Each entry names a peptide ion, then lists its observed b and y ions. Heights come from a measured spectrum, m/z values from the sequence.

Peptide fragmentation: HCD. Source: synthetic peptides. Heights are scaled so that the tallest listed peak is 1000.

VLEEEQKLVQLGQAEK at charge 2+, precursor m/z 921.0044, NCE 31
147.113: 220 y1
213.160: 546 b2
276.155: 228 y2
342.202: 253 b3
347.193: 480 y3
471.245: 235 b4
475.251: 145 y4
532.273: 845 y5
600.288: 240 b5
621.364: 58 y11++
645.357: 620 y6
683.882: 19 b12++
685.886: 96 y12++
728.346: 271 b6
750.407: 350 y13++
773.415: 689 y7
783.430: 85 b14++
814.928: 476 y14++
856.441: 309 b7
871.470: 356 y15++
872.484: 923 y8
969.525: 631 b8
985.568: 1000 y9
1068.594: 493 b9
1113.663: 618 y10
1196.652: 188 b10
1241.721: 333 y11
1309.736: 140 b11
1366.758: 63 b12
1370.764: 203 y12
1494.816: 33 b13
1499.806: 91 y13
1628.849: 74 y14

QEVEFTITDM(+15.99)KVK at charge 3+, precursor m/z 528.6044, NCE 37
147.113: 230 y1
246.181: 120 y2
258.108: 167 b2
261.159: 57 y4++
318.673: 16 y5++
357.177: 122 b3
369.197: 141 y6++
374.276: 120 y3
425.739: 64 y7++
476.263: 95 y8++
486.219: 111 b4
521.312: 268 y4
549.797: 61 y9++
614.318: 39 y10++
633.288: 73 b5
636.339: 292 y5
663.852: 14 y11++
734.336: 33 b6
737.386: 1000 y6
850.470: 274 y7
951.518: 154 y8
1098.586: 47 y9

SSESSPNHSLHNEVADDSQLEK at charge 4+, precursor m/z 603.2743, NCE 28
147.113: 105 y1
175.071: 563 b2
276.155: 71 y2
304.114: 57 b3
389.239: 81 y3
391.146: 26 b4
417.696: 11 y7++
453.214: 34 y8++
469.536: 168 b13+++
502.559: 43 b14+++
502.748: 11 y9++
517.298: 33 y4
564.580: 17 b16+++
574.608: 18 y15+++
582.257: 43 b11++
604.330: 317 y5
624.291: 24 y11++
644.973: 218 y17+++
673.984: 162 y18+++
692.821: 64 y12++
702.994: 625 y19+++
703.800: 125 b13++
719.357: 142 y6
746.009: 1000 y20+++
749.363: 20 y13++
753.334: 90 b14++
775.019: 476 y21+++
788.853: 26 b15++
792.879: 59 y14++
834.384: 255 y7
846.366: 29 b16++
861.408: 50 y15++
903.880: 28 b17++
905.421: 521 y8
966.956: 93 y17++
1004.490: 151 y9
1010.472: 30 y18++
1053.988: 18 y19++
1133.532: 35 y10
1247.575: 37 y11

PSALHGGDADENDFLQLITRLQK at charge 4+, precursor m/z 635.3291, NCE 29
147.113: 128 y1
185.092: 61 b2
253.640: 187 b5++
256.129: 51 b3
275.171: 39 y2
282.150: 67 b6++
310.661: 47 b7++
368.175: 213 b8++
369.213: 63 b4
379.748: 51 y6++
388.255: 43 y3
403.693: 66 b9++
436.290: 69 y7++
461.207: 272 b10++
500.319: 102 y8++
506.272: 91 b5
525.728: 117 b11++
544.357: 62 y4
556.861: 134 y9++
563.294: 25 b6
582.749: 97 b12++
620.315: 30 b7
630.395: 151 y10++
640.263: 1000 b13++
645.404: 301 y5
687.909: 129 y11++
713.797: 240 b14++
717.687: 16 b20+++
724.034: 115 y19+++
735.342: 55 b8
744.930: 166 y12++
758.488: 406 y6
761.729: 21 y20+++
770.339: 60 b15++
785.408: 75 y21+++
806.379: 35 b9
809.452: 148 y13++
814.419: 400 y22+++
834.368: 91 b16++
866.965: 116 y14++
871.572: 341 y7
890.910: 15 b17++
902.484: 79 y15++
921.406: 101 b10
959.997: 40 y16++
988.508: 58 y17++
999.631: 241 y8
1017.019: 125 y18++
1050.449: 53 b11
1085.548: 20 y19++
1112.715: 48 y9
1279.519: 54 b13
1426.587: 19 b14

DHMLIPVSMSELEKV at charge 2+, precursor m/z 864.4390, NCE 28
118.086: 9 y1
246.181: 65 y2
253.093: 432 b2
375.224: 34 y3
384.134: 511 b3
488.308: 22 y4
497.218: 803 b4
610.302: 694 b5
704.383: 33 y6
805.899: 14 b14++
806.423: 43 b7
806.925: 45 y14++
835.423: 18 y7
922.455: 58 y8
1118.576: 1000 y10
1231.660: 136 y11
1344.744: 79 y12
1475.785: 62 y13
1482.697: 20 b13

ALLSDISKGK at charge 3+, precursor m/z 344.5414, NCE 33
147.113: 698 y1
185.128: 281 b2
204.134: 500 y2
332.229: 432 y3
367.706: 55 y7++
419.261: 962 y4
532.345: 463 y5
647.372: 435 y6
734.404: 1000 y7
847.488: 63 y8

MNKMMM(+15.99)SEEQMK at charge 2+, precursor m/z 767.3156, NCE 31
147.113: 530 y1
246.091: 482 b2
278.153: 270 y2
374.186: 440 b3
406.212: 295 y3
505.226: 573 b4
535.254: 293 y4
636.267: 198 b5
644.774: 1000 y10++
701.795: 297 y11++
751.329: 614 y6
898.365: 379 y7
1029.405: 673 y8
1160.445: 862 y9
1288.540: 158 y10

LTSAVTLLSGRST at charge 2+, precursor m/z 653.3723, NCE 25
120.066: 17 y1
207.098: 70 y2
215.139: 279 b2
302.171: 31 b3
363.199: 48 y3
373.208: 225 b4
417.738: 10 y8++
420.220: 414 y4
467.272: 13 y9++
472.277: 295 b5
507.252: 726 y5
546.306: 29 y11++
550.327: 85 b11++
573.324: 120 b6
593.843: 74 b12++
596.830: 16 y12++
620.336: 756 y6
686.408: 144 b7
733.420: 358 y7
799.492: 83 b8
834.468: 1000 y8
886.524: 42 b9
933.536: 289 y9
1004.573: 86 y10
1091.605: 327 y11
1099.647: 62 b11
1186.679: 8 b12
1192.653: 42 y12

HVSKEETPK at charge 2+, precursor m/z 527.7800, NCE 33
147.113: 228 y1
237.135: 751 b2
244.166: 584 y2
345.213: 147 y3
603.298: 89 y5
710.347: 127 b6
731.393: 79 y6
811.394: 197 b7
818.425: 1000 y7
917.494: 372 y8

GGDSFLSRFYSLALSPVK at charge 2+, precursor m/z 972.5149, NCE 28
147.113: 168 y1
246.181: 47 y2
343.234: 1000 y3
430.266: 478 y4
464.178: 11 b5
543.350: 124 y5
577.262: 10 b6
609.283: 17 b11++
614.387: 147 y6
665.825: 30 b12++
684.388: 10 y12++
701.344: 93 b13++
727.471: 34 y7
757.886: 30 b14++
801.402: 70 b15++
814.503: 81 y8
820.395: 46 b8
849.928: 50 b16++
857.980: 856 y15++
899.462: 46 b17++
915.493: 39 y16++
944.004: 41 y17++
967.463: 34 b9
977.567: 43 y9
1124.635: 40 y10
1130.526: 76 b10
1330.643: 85 b12
1367.768: 15 y12
1401.680: 115 b13
1514.764: 159 b14
1601.796: 278 b15
1797.917: 16 b17

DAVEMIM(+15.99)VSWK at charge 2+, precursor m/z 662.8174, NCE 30
147.113: 138 y1
187.071: 835 b2
286.140: 462 b3
333.192: 185 y2
390.210: 19 y6++
415.182: 245 b4
420.224: 312 y3
455.730: 25 y7++
519.293: 212 y4
546.223: 86 b5
569.785: 22 y9++
659.307: 17 b6
666.328: 375 y5
779.412: 564 y6
806.342: 19 b7
910.453: 764 y7
1039.495: 1000 y8
1138.563: 136 y9